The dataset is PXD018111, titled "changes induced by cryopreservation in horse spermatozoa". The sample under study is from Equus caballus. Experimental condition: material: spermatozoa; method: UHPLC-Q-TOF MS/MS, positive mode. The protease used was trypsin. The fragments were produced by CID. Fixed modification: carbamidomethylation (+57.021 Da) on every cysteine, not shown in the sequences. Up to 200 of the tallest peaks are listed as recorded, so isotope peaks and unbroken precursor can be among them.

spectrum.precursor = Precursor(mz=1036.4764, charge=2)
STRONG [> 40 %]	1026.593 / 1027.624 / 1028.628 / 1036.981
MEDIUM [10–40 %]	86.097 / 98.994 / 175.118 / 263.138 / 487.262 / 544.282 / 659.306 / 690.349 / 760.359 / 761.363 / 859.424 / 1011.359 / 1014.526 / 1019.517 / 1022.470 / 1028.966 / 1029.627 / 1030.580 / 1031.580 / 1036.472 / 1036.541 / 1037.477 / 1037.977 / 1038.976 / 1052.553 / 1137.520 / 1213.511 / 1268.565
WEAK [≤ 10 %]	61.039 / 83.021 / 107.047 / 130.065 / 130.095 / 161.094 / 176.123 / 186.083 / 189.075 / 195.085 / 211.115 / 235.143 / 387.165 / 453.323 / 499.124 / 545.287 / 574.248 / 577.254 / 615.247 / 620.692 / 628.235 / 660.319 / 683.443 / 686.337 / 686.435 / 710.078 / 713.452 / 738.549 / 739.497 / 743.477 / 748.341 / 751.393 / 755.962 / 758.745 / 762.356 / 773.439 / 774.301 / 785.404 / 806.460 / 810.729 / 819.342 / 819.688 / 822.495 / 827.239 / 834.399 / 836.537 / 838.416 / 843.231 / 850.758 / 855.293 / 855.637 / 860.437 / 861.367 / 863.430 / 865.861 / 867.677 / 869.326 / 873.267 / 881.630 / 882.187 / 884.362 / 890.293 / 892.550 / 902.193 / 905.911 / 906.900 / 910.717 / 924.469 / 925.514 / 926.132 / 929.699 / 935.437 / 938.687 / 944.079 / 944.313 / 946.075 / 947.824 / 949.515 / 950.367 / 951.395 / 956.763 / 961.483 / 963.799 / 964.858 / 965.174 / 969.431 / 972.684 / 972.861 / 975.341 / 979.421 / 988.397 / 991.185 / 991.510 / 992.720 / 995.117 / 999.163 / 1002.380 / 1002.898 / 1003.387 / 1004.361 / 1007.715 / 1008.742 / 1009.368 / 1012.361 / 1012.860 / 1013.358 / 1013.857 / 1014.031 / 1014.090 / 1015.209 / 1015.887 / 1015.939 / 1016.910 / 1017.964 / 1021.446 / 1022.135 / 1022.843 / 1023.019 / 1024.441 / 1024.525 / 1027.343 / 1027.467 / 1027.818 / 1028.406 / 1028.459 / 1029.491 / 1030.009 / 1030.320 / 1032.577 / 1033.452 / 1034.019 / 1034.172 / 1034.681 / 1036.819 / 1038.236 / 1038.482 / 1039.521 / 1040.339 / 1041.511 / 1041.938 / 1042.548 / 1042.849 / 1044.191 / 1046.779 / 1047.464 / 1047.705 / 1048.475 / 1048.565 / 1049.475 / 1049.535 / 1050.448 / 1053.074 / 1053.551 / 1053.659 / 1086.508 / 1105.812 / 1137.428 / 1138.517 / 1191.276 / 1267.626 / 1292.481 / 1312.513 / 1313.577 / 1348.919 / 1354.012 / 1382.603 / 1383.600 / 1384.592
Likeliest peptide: VYADQLNMDYVTN[Deamidated]GPQSR
Est. probability: 99%
Modified residues: deamidation on N13; Cleavages seen: 12 of 17; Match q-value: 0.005; Species: Equus caballus; Order not shown by the fragments: V1-Y2, A3-Q5, P15-S17
Marked peaks:
86.097 → imm L/I
175.118 → y1
235.143 → a2
263.138 → b2
487.262 → y4
544.282 → y5
545.287 → y5 iso1
577.254 → b5
659.306 → y6
690.349 → b6
748.341 → y13^2
760.359 → y7
761.363 → y7 iso1
859.424 → y8
861.367 → y15-NH3^2
935.437 → b8
1022.470 → y9
1027.467 → precursor-H2O^2
1036.472 → precursor^2
1036.981 → precursor^2 iso1
1037.477 → precursor^2 iso2
1037.977 → precursor^2 iso3
1050.448 → b9
1137.520 → y10
1138.517 → y10 iso1
1213.511 → b10
1268.565 → y11
1382.603 → y12
1383.600 → y12 iso1
1384.592 → y12 iso2